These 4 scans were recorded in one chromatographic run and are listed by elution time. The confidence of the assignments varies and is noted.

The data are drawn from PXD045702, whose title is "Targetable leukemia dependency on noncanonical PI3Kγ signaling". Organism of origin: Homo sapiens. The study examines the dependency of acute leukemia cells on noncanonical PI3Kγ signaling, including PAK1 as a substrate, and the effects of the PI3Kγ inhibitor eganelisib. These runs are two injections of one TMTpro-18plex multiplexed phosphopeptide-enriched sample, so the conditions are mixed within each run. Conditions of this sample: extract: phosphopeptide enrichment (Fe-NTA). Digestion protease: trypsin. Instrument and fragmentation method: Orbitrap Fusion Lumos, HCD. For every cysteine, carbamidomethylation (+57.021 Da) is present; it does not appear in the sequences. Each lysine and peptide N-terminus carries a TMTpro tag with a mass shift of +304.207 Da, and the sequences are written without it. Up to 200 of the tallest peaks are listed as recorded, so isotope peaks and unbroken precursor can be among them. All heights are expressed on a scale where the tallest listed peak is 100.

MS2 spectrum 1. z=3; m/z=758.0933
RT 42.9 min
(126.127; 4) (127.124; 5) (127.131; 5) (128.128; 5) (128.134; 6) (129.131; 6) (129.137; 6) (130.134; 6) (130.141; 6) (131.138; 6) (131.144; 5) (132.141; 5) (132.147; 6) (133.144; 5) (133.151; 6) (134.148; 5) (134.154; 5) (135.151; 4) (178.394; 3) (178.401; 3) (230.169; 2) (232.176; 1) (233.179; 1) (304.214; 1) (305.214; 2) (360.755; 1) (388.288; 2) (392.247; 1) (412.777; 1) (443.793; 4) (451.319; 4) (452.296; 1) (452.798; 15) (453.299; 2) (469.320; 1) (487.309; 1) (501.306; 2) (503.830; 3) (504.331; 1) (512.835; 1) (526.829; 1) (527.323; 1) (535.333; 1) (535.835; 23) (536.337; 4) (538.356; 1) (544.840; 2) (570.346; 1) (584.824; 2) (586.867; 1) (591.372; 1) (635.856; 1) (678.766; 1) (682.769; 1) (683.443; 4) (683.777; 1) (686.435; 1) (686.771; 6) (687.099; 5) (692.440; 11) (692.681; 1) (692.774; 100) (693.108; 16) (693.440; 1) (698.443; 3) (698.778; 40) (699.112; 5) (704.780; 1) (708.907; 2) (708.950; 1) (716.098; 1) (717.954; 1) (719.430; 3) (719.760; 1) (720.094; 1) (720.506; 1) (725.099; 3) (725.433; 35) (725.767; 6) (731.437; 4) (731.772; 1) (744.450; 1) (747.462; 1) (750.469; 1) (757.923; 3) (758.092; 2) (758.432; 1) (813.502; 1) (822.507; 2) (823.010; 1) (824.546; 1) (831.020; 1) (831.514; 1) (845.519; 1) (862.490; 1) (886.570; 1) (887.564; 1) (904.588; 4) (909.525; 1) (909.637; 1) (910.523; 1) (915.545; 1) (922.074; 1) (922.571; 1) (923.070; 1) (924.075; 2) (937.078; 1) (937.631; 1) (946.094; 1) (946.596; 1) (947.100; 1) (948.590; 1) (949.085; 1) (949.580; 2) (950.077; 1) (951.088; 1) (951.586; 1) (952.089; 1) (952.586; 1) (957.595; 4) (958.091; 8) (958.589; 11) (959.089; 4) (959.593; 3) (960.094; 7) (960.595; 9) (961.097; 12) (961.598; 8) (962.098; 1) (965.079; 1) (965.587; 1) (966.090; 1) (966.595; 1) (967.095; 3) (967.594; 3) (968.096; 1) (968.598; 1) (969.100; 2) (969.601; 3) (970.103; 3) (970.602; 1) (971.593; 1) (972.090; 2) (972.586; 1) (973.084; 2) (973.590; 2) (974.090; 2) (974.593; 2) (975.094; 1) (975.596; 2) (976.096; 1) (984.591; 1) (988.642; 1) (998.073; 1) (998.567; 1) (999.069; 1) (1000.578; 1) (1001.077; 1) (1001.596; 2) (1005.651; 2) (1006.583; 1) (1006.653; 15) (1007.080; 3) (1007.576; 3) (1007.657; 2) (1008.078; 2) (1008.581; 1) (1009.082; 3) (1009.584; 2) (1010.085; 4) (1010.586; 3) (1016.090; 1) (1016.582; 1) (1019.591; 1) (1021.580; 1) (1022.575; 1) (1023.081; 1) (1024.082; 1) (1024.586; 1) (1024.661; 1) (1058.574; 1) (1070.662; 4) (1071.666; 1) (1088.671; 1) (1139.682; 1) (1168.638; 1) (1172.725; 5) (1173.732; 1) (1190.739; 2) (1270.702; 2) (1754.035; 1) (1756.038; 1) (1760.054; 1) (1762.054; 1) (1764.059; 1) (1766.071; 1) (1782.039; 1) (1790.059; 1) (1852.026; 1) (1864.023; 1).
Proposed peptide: SKLS[+79.9663]PS[+79.9663]PSLRK (prob. 0.95)
Observed mass: 2271.258 Da
Order not fixed by the main ion series: P5-S6, P7-S8
Labelled peaks: 451.319 [y1], 304.214 [y2^2], 720.506 [y3], 360.755 [y3^2], 904.588 [y5], 452.798 [y5^2], 1168.638 [y7], 584.824 [y7^2], 392.247 [b1], 824.546 [b2], 412.777 [b2^2], 937.631 [b3], 469.320 [b3^2], 886.570 [y5-H2O], 443.793 [y5-H2O^2], 487.309 [y6-H3PO4^2], 1070.662 [y7-H3PO4], 535.835 [y7-H3PO4^2], 1006.653 [b4-H3PO4], 503.830 [b4-H3PO4^2], 1270.702 [b6-H3PO4], 635.856 [b6-H3PO4^2], 862.490 [b10-H3PO4^2], 909.637 [a3], 725.433 [prec-H3PO4^3], 758.092 [prec^3], 305.214 [intact tag], 126.127 [reporter], 127.124 [reporter], 127.131 [reporter], 128.128 [reporter], 128.134 [reporter], 129.131 [reporter], 129.137 [reporter], 130.134 [reporter], 130.141 [reporter], 131.138 [reporter], 131.144 [reporter], 132.141 [reporter], 132.147 [reporter], 133.144 [reporter], 133.151 [reporter], 134.148 [reporter], 134.154 [reporter], 135.151 [reporter], 453.299 [y5^2 iso1], 504.331 [b4-H3PO4^2 iso1], 536.337 [y7-H3PO4^2 iso1], 725.767 [prec-H3PO4^3 iso1], 758.432 [prec^3 iso1], 1007.657 [b4-H3PO4 iso1], 1071.666 [y7-H3PO4 iso1]

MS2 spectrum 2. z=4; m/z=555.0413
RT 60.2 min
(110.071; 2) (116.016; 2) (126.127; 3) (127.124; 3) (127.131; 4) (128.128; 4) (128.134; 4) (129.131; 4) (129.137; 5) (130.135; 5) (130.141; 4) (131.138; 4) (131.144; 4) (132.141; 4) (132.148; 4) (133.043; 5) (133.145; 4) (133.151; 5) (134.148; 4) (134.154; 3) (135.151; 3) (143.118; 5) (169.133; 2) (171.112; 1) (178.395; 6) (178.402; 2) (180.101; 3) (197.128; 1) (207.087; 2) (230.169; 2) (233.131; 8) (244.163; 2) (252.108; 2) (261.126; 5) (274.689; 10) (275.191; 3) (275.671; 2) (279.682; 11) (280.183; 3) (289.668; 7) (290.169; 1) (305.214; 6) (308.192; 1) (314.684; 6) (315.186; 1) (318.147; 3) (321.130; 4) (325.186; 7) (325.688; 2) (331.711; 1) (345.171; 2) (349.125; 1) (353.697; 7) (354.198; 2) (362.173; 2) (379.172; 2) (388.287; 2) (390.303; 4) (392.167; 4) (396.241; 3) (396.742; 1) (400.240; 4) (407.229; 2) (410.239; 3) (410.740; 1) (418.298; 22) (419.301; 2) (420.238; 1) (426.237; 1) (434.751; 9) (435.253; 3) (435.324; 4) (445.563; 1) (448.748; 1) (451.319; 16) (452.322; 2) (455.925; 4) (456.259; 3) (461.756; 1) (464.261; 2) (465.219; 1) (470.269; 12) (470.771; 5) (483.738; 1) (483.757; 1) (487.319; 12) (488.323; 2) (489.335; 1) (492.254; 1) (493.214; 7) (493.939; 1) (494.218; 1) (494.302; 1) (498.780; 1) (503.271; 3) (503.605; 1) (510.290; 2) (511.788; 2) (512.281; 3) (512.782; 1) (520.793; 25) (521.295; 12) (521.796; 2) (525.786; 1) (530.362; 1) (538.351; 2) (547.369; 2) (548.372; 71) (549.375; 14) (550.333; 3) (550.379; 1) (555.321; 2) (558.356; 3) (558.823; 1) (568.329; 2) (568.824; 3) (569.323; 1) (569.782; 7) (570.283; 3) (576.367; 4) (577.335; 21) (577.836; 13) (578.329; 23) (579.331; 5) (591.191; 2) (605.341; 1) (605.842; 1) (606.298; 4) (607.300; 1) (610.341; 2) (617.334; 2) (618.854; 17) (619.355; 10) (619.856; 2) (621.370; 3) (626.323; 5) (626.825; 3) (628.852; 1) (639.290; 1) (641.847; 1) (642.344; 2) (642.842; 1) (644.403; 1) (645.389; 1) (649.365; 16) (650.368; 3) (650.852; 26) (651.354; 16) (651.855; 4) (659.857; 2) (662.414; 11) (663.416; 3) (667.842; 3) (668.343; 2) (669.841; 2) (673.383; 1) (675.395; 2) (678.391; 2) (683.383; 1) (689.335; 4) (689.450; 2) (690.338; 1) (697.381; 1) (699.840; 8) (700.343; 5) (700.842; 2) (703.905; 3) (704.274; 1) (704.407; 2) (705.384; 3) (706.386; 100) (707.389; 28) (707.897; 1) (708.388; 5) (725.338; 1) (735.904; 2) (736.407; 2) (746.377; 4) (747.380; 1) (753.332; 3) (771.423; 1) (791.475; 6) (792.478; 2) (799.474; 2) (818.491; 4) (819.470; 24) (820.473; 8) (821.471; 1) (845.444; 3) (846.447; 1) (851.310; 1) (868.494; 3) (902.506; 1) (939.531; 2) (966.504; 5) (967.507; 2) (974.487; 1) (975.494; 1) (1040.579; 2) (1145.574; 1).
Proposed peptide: LCAGIM[+15.9949]ITAS[+79.9663]HNPK (prob. 0.98)
Observed mass: 2216.136 Da
Order not fixed by the main ion series: T8-A9
Labelled peaks: 451.319 [y1], 548.372 [y2], 274.689 [y2^2], 662.414 [y3], 331.711 [y3^2], 799.474 [y4], 400.240 [y4^2], 483.738 [y5^2], 569.782 [y7^2], 626.323 [y8^2], 699.840 [y9^2], 418.298 [b1], 578.329 [b2], 649.365 [b3], 706.386 [b4], 819.470 [b5], 966.504 [b6], 530.362 [y2-H2O], 644.403 [y3-H2O], 645.389 [y3-NH3], 868.494 [y5-H3PO4], 434.751 [y5-H3PO4^2], 939.531 [y6-H3PO4], 470.269 [y6-H3PO4^2], 1040.579 [y7-H3PO4], 520.793 [y7-H3PO4^2], 577.335 [y8-H3PO4^2], 650.852 [y9-H3PO4^2], 667.842 [y9-CH4SO^2], 735.904 [y11-H3PO4^2], 771.423 [y12-H3PO4^2], 902.506 [b6-CH4SO], 390.303 [a1], 550.333 [a2], 621.370 [a3], 678.391 [a4], 791.475 [a5], 143.118 [int. GI-CO], 171.112 [int. GI], 233.131 [int. IM[+15.9949]-CO], 252.108 [int. HN], 261.126 [int. IM[+15.9949]], 318.147 [int. GIM[+15.9949]], 362.173 [int. M[+15.9949]IT], 110.071 [imm H], 133.043 [imm C(cam)], 305.214 [intact tag], 126.127 [reporter], 127.124 [reporter], 127.131 [reporter], 128.128 [reporter], 128.134 [reporter], 129.131 [reporter], 129.137 [reporter], 130.135 [reporter], 130.141 [reporter], 131.138 [reporter], 131.144 [reporter], 132.141 [reporter], 132.148 [reporter], 133.145 [reporter], 133.151 [reporter], 134.148 [reporter], 134.154 [reporter], 135.151 [reporter], 275.191 [y2^2 iso1], 419.301 [b1 iso1], 435.253 [y5-H3PO4^2 iso1], 452.322 [y1 iso1], 470.771 [y6-H3PO4^2 iso1], 521.295 [y7-H3PO4^2 iso1], 521.796 [y7-H3PO4^2 iso2], 549.375 [y2 iso1], 550.379 [y2 iso2], 570.283 [y7^2 iso1], 577.836 [y8-H3PO4^2 iso1], 579.331 [b2 iso1], 626.825 [y8^2 iso1], 650.368 [b3 iso1], 651.354 [y9-H3PO4^2 iso1], 651.855 [y9-H3PO4^2 iso2], 663.416 [y3 iso1], 668.343 [y9-CH4SO^2 iso1], 700.343 [y9^2 iso1], 700.842 [y9^2 iso2], 707.389 [b4 iso1], 708.388 [b4 iso2], 736.407 [y11-H3PO4^2 iso1], 792.478 [a5 iso1], 820.473 [b5 iso1], 821.471 [b5 iso2], 967.507 [b6 iso1]

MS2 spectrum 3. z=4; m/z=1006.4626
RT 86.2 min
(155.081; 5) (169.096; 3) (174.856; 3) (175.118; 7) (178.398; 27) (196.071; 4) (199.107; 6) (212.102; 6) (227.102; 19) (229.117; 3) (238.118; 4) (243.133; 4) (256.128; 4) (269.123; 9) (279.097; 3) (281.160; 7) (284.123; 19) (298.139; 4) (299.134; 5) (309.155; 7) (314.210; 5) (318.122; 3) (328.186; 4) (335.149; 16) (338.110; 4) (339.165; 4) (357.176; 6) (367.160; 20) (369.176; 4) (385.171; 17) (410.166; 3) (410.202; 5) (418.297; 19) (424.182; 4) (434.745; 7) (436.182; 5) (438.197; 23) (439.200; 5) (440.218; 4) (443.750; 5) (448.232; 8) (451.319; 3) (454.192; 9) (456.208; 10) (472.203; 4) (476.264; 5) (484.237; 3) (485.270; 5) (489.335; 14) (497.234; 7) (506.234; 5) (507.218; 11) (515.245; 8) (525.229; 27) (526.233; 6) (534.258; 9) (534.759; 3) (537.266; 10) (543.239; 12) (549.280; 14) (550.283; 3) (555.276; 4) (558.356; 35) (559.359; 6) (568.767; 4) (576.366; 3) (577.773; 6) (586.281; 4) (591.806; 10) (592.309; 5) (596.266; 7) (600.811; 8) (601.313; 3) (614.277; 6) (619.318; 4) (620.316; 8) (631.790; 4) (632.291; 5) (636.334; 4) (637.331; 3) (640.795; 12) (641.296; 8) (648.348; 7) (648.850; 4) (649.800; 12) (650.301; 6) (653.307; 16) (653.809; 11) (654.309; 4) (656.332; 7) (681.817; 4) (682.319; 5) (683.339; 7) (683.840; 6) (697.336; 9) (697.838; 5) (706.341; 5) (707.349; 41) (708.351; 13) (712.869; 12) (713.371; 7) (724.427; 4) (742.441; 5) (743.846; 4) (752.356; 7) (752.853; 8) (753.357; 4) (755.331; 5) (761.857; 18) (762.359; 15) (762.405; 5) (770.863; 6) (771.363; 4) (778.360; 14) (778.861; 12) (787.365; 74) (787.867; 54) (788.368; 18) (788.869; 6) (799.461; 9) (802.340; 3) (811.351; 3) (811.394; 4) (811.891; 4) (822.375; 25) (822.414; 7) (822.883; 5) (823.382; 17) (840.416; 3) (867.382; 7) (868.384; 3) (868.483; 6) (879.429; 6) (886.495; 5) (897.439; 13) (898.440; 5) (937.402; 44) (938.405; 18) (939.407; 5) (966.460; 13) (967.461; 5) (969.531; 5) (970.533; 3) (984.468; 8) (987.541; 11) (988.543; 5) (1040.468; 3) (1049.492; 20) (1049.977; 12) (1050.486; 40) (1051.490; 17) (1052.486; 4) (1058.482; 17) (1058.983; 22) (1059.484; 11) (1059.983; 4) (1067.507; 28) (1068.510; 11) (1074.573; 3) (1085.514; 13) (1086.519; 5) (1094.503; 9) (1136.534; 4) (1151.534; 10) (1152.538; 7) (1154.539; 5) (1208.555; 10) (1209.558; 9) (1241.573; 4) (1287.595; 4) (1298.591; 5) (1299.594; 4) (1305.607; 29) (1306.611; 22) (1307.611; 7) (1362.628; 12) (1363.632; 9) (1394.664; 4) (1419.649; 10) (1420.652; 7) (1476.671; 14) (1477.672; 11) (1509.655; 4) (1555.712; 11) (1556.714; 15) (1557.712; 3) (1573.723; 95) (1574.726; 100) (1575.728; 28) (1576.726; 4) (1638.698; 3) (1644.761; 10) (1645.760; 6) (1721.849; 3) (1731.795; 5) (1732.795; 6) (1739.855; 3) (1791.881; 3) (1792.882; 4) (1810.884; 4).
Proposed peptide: LAS[+79.9663]PSGSTS[+79.9663]SGLEVVAPEGTSAPGGGPGTLDDSATICR (prob. 0.70); or LAS[+79.9663]PSGST[+79.9663]SSGLEVVAPEGTSAPGGGPGTLDDSATICR (prob. 0.15); or LAS[+79.9663]PSGSTSS[+79.9663]GLEVVAPEGTSAPGGGPGTLDDSATICR (prob. 0.15)
The fragments leave the site open.
Observed mass: 4021.821 Da
Labelled peaks for the first candidate: 175.118 [y1], 335.149 [y2], 448.232 [y3], 549.280 [y4], 620.316 [y5], 707.349 [y6], 822.375 [y7], 937.402 [y8], 1050.486 [y9], 1151.534 [y10], 1208.555 [y11], 1305.607 [y12], 653.307 [y12^2], 1362.628 [y13], 681.817 [y13^2], 1419.649 [y14], 1476.671 [y15], 1573.723 [y16], 787.365 [y16^2], 1644.761 [y17], 1731.795 [y18], 1058.482 [y22^2], 418.297 [b1], 489.335 [b2], 656.332 [b3], 840.416 [b5], 897.439 [b6], 984.468 [b7], 1085.514 [b8], 1509.655 [b12], 1638.698 [b13], 318.122 [y2-NH3], 596.266 [y11-NH3^2], 1287.595 [y12-H2O], 1555.712 [y16-H2O], 778.360 [y16-H2O^2], 1049.977 [y22-NH3^2], 558.356 [b3-H3PO4], 742.441 [b5-H3PO4], 822.414 [b5-H2O], 799.461 [b6-H3PO4], 879.429 [b6-H2O], 886.495 [b7-H3PO4], 966.460 [b7-H2O], 987.541 [b8-H3PO4], 1067.507 [b8-H2O], 1154.539 [b9-H3PO4], 1241.573 [b10-H3PO4], 1298.591 [b11-H3PO4], 155.081 [int. PG], 169.096 [int. AP], 199.107 [int. PE-CO], 212.102 [int. PGG], 227.102 [int. PE], 229.117 [int. EV], 238.118 [int. SAP-H2O], 243.133 [int. LE], 256.128 [int. SAP], 269.123 [int. PGGG], 284.123 [int. PEG], 298.139 [int. APE], 328.186 [int. EVV], 357.176 [int. TSAP], 385.171 [int. PEGT], 472.203 [int. PEGTS], 484.237 [int. PGTLD], 543.239 [int. PEGTSA], 550.283 [y4 iso1], 559.359 [b3-H3PO4 iso1], 653.809 [y12^2 iso1], 654.309 [y12^2 iso2], 682.319 [y13^2 iso1], 708.351 [y6 iso1], 778.861 [y16-H2O^2 iso1], 787.867 [y16^2 iso1], 788.368 [y16^2 iso2], 788.869 [y16^2 iso3], 823.382 [y7 iso1], 898.440 [b6 iso1], 938.405 [y8 iso1], 939.407 [y8 iso2], 967.461 [b7-H2O iso1], 988.543 [b8-H3PO4 iso1], 1051.490 [y9 iso1], 1052.486 [y9 iso2], 1058.983 [y22^2 iso1], 1059.484 [y22^2 iso2], 1059.983 [y22^2 iso3], 1068.510 [b8-H2O iso1], 1086.519 [b8 iso1], 1152.538 [y10 iso1], 1209.558 [y11 iso1], 1299.594 [b11-H3PO4 iso1], 1306.611 [y12 iso1], 1307.611 [y12 iso2], 1363.632 [y13 iso1], 1420.652 [y14 iso1], 1477.672 [y15 iso1], 1556.714 [y16-H2O iso1], 1557.712 [y16-H2O iso2], 1574.726 [y16 iso1], 1575.728 [y16 iso2], 1576.726 [y16 iso3], 1645.760 [y17 iso1], 1732.795 [y18 iso1]

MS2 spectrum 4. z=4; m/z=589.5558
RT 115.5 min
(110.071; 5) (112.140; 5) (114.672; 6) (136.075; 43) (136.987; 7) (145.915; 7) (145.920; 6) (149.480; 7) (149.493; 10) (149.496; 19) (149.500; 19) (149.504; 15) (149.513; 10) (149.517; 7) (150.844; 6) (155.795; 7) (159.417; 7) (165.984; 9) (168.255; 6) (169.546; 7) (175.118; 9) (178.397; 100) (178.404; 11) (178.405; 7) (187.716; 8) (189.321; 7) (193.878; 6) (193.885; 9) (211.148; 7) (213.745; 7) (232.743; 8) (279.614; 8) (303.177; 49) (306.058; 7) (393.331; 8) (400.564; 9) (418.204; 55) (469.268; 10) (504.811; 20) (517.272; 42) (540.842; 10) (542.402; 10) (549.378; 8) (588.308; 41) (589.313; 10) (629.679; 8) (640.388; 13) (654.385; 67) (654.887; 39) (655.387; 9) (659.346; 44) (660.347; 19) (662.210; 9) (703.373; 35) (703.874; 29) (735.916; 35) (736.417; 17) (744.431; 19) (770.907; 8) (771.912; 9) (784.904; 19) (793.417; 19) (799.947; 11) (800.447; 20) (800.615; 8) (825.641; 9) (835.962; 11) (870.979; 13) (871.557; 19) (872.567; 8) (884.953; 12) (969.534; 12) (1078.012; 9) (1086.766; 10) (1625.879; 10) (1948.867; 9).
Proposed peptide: LAS[+79.9663]TLVHLGEYQAAVDGAR (prob. 0.70); or LAST[+79.9663]LVHLGEYQAAVDGAR (prob. 0.30)
The fragments leave the site open.
Observed mass: 2354.194 Da
Labelled peaks for the first candidate: 175.118 [y1], 303.177 [y3], 418.204 [y4], 517.272 [y5], 659.346 [y7], 969.534 [b6], 703.373 [b10^2], 784.904 [b11^2], 884.953 [y17-H3PO4^2], 871.557 [b6-H3PO4], 504.811 [b7-H3PO4^2], 654.385 [b10-H3PO4^2], 735.916 [b11-H3PO4^2], 799.947 [b12-H3PO4^2], 870.979 [b14-H3PO4^2], 110.071 [imm H], 136.075 [imm Y], 654.887 [b10-H3PO4^2 iso1], 655.387 [b10-H3PO4^2 iso2], 660.347 [y7 iso1], 703.874 [b10^2 iso1], 736.417 [b11-H3PO4^2 iso1], 800.447 [b12-H3PO4^2 iso1], 872.567 [b6-H3PO4 iso1]